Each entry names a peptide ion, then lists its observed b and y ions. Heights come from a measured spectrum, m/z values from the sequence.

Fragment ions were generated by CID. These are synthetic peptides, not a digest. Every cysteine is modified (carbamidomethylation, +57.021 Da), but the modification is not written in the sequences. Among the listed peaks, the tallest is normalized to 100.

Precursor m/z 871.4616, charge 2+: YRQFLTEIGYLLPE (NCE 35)
(245.1132,8%) = y2|(358.1973,7%) = y3|(448.2303,1%) = b3|(471.2813,1%) = y4|(554.7929,1%) = b9^2+|(595.2987,3%) = b4|
(634.3447,3%) = y5|(636.3246,7%) = b10^2+|(691.3661,4%) = y6|(692.8666,39%) = b11^2+|(708.3828,6%) = b5|(749.4086,44%) = b12^2+|
(789.9299,4%) = y13^2+|(797.9351,11%) = b13^2+|(804.4502,4%) = y7|(809.4304,5%) = b6|(933.4928,3%) = y8|(938.4730,6%) = b7|
(1034.5404,3%) = y9|(1051.5571,18%) = b8|(1108.5786,5%) = b9|(1271.6418,12%) = b10|(1384.7260,22%) = b11|(1497.8101,100%) = b12

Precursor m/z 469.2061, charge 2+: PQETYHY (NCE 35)
(182.0812,24%) = y1|(226.1186,29%) = b2|(319.1401,14%) = y2|(355.1612,18%) = b3|(356.6505,4%) = y5^2+|(378.6692,100%) = b6^2+|
(420.6798,3%) = y6^2+|(456.2089,3%) = b4|(482.2034,4%) = y3|(583.2511,14%) = y4|(619.2722,22%) = b5|(712.2937,58%) = y5|
(756.3311,18%) = b6|(840.3522,14%) = y6

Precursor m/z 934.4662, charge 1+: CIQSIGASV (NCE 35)
(274.1220,1%) = b2|(402.1806,22%) = b3|(446.2609,6%) = y5|(489.2126,12%) = b4|(533.2930,13%) = y6|(602.2966,34%) = b5|
(659.3181,17%) = b6|(661.3515,15%) = y7|(730.3552,78%) = b7|(817.3873,100%) = b8

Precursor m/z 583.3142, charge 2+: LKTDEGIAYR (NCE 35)
(175.1190,4%) = y1|(242.1863,20%) = b2|(322.6661,1%) = b6^2+|(338.1823,4%) = y2|(343.2340,5%) = b3|(354.6874,1%) = y6^2+|
(379.2082,2%) = b7^2+|(409.2194,11%) = y3|(412.2009,2%) = y7^2+|(458.2609,15%) = b4|(462.7247,2%) = y8^2+|(522.3035,4%) = y4|
(526.7722,26%) = y9^2+|(579.3250,3%) = y5|(644.3250,2%) = b6|(708.3675,23%) = y6|(757.4091,7%) = b7|(823.3945,22%) = y7|
(828.4462,3%) = b8|(924.4421,100%) = y8|(991.5095,7%) = b9

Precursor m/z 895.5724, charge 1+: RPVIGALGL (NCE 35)
(254.1611,8%) = b2|(353.2296,6%) = b3|(466.3136,12%) = b4|(523.3351,21%) = b5|(543.3501,6%) = y6|(594.3722,18%) = b6|
(642.4185,2%) = y7|(707.4563,19%) = b7|(739.4713,27%) = y8|(764.4777,100%) = b8

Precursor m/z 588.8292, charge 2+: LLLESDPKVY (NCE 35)
(182.0812,19%) = y1|(227.1754,51%) = b2|(281.1496,17%) = y2|(311.1658,1%) = y5^2+|(340.2595,21%) = b3|(409.2445,5%) = y3|
(448.7580,3%) = b8^2+|(469.3021,31%) = b4|(475.7451,56%) = y8^2+|(498.2922,41%) = b9^2+|(506.2973,100%) = y4|(532.2871,23%) = y9^2+|
(556.3341,18%) = b5|(621.3243,12%) = y5|(671.3610,66%) = b6|(708.3563,53%) = y6|(768.4138,1%) = b7|(837.3989,47%) = y7|
(896.5088,24%) = b8|(950.4829,95%) = y8|(995.5771,76%) = b9|(1063.5670,2%) = y9

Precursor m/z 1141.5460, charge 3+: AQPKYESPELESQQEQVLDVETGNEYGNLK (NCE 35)
(374.2398,1%) = y3|(425.2507,2%) = b4|(431.2613,10%) = y4|(451.2243,2%) = b8^2+|(588.3140,3%) = b5|(594.3246,15%) = y5|
(636.8090,2%) = b11^2+|(669.8123,2%) = y12^2+|(680.3250,2%) = b12^2+|(717.3566,14%) = b6|(723.3672,10%) = y6|(744.3542,1%) = b13^2+|
(775.8885,1%) = y14^2+|(804.3887,14%) = b7|(808.3835,9%) = b14^2+|(837.4101,21%) = y7|(839.9178,7%) = y15^2+|(872.9048,12%) = b15^2+|
(894.4316,64%) = y8|(901.4414,3%) = b8|(904.4391,6%) = y16^2+|(936.9341,17%) = b16^2+|(968.4683,13%) = y17^2+|(986.4683,63%) = b17^2+|
(995.4792,71%) = y9|(1030.4840,10%) = b9|(1032.4977,9%) = y18^2+|(1043.0104,54%) = b18^2+|(1076.0137,99%) = y19^2+|(1100.5238,63%) = b19^2+|
(1124.5219,100%) = y10|(1150.0581,5%) = b20^2+|(1197.0770,5%) = y21^2+|(1214.5793,32%) = b21^2+|(1223.5902,38%) = y11|(1261.5983,2%) = y22^2+|
(1265.1031,26%) = b22^2+|(1272.6107,25%) = b11|(1293.6139,9%) = b23^2+|(1310.1246,10%) = y23^2+|(1338.6172,66%) = y12|(1350.6354,12%) = b24^2+|
(1353.6406,20%) = y24^2+|(1359.6427,8%) = b12|(1415.1567,3%) = b25^2+|(1451.7013,57%) = y13|(1487.7013,11%) = b13|(1499.6936,9%) = y26^2+|
(1525.1991,1%) = b27^2+|(1550.7697,12%) = y14|(1563.7411,2%) = y27^2+|(1582.2206,11%) = b28^2+|(1612.2675,32%) = y28^2+|(1615.7599,5%) = b14|
(1638.7626,11%) = b29^2+|(1676.2968,2%) = y29^2+|(1678.8282,7%) = y15|(1744.8025,3%) = b15|(1807.8708,5%) = y16|(1971.9294,2%) = b17

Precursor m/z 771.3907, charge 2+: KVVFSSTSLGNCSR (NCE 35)
(228.1707,2%) = b2|(262.1510,2%) = y2|(327.2391,11%) = b3|(375.2133,4%) = b7^2+|(397.1847,2%) = y7^2+|(418.7292,1%) = b8^2+|
(422.1816,9%) = y3|(474.3075,17%) = b4|(475.2713,5%) = b9^2+|(534.7405,2%) = y10^2+|(536.2245,16%) = y4|(561.3395,11%) = b5|
(593.2460,76%) = y5|(608.2748,4%) = y11^2+|(648.3715,12%) = b6|(657.8090,4%) = y12^2+|(684.3348,4%) = b13^2+|(706.3301,38%) = y6|
(707.3432,28%) = y13^2+|(749.4192,33%) = b7|(793.3621,52%) = y7|(836.4512,11%) = b8|(894.4098,42%) = y8|(949.5353,30%) = b9|
(981.4418,64%) = y9|(1006.5568,6%) = b10|(1068.4739,100%) = y10|(1120.5997,5%) = b11|(1215.5422,92%) = y11|(1280.6304,3%) = b12|
(1314.6107,79%) = y12|(1367.6624,4%) = b13|(1413.6791,22%) = y13

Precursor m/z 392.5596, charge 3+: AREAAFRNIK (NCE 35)
(147.1128,12%) = y1|(228.1455,3%) = b2|(260.1969,3%) = y2|(323.6690,1%) = b6^2+|(339.2083,4%) = y5^2+|(357.1881,12%) = b3|
(374.2398,8%) = y3|(374.7269,10%) = y6^2+|(401.7196,14%) = b7^2+|(410.2454,17%) = y7^2+|(428.2252,9%) = b4|(458.7410,100%) = b8^2+|
(474.7667,9%) = y8^2+|(499.2623,12%) = b5|(515.2831,71%) = b9^2+|(530.3409,8%) = y4|(646.3307,1%) = b6|(677.4093,3%) = y5

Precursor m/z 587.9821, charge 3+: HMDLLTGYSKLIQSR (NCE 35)
(175.1190,1%) = y1|(252.1505,1%) = y4^2+|(262.1510,3%) = y2|(269.1067,18%) = b2|(308.6925,1%) = y5^2+|(356.1783,2%) = b6^2+|
(372.7400,6%) = y6^2+|(384.1336,7%) = b3|(390.2096,20%) = y3|(416.2560,6%) = y7^2+|(497.2177,9%) = b4|(497.7876,7%) = y8^2+|
(503.2936,40%) = y4|(509.7368,3%) = b9^2+|(526.2984,9%) = y9^2+|(573.7842,5%) = b10^2+|(576.8222,22%) = y10^2+|(610.3018,11%) = b5|
(616.3777,54%) = y5|(630.3263,7%) = b11^2+|(633.3643,12%) = y11^2+|(686.8683,6%) = b12^2+|(689.9062,24%) = y12^2+|(711.3494,4%) = b6|
(744.4727,12%) = y6|(747.4197,100%) = y13^2+|(750.8976,6%) = b13^2+|(768.3709,15%) = b7|(794.4136,7%) = b14^2+|(812.9400,79%) = y14^2+|
(831.5047,16%) = y7|(931.4342,14%) = b8|(994.5680,5%) = y8|(1018.4662,10%) = b9|(1051.5895,5%) = y9|(1146.5612,2%) = b10|
(1152.6372,3%) = y10

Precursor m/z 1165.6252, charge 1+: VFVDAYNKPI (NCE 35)
(346.2125,2%) = b3|(357.2496,3%) = y3|(461.2395,8%) = b4|(471.2926,5%) = y4|(532.2766,18%) = b5|(634.3559,8%) = y5|
(695.3399,72%) = b6|(705.3930,24%) = y6|(809.3828,79%) = b7|(820.4199,8%) = y7|(919.4883,29%) = y8|(937.4778,100%) = b8|
(1034.5305,17%) = b9|(1066.5568,5%) = y9

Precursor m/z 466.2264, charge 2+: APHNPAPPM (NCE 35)
(247.1111,17%) = y2|(306.1561,2%) = b3|(343.1745,3%) = b7^2+|(344.1638,100%) = y3|(391.7008,9%) = b8^2+|(420.1990,15%) = b4|
(512.2537,2%) = y5|(517.2518,1%) = b5|(588.2889,77%) = b6|(626.2966,2%) = y6|(685.3416,11%) = b7

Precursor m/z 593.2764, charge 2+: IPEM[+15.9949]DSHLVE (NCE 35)
(247.1288,9%) = y2|(340.1867,1%) = b3|(360.2129,3%) = y3|(413.6736,34%) = b7^2+|(470.2157,100%) = b8^2+|(487.2221,6%) = b4|
(488.2080,4%) = y8^2+|(497.2718,2%) = y4|(519.7499,86%) = b9^2+|(536.7344,65%) = y9^2+|(584.3038,41%) = y5|(602.2490,6%) = b5|
(689.2811,2%) = b6|(699.3308,2%) = y6|(826.3400,22%) = b7|(846.3662,3%) = y7|(939.4241,28%) = b8|(975.4088,5%) = y8|
(1038.4924,7%) = b9|(1072.4615,7%) = y9

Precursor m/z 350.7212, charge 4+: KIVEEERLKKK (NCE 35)
(224.8342,22%) = y5^3+|(267.8484,100%) = y6^3+|(310.8625,26%) = y7^3+|(333.1941,61%) = b8^3+|(341.2547,17%) = b3|(386.8995,17%) = y9^3+|
(401.2689,13%) = y6^2+|(418.5907,39%) = b10^3+|(424.5942,48%) = y10^3+|(465.7902,22%) = y7^2+|(530.3115,13%) = y8^2+|(579.8457,9%) = y9^2+|
(599.3399,9%) = b5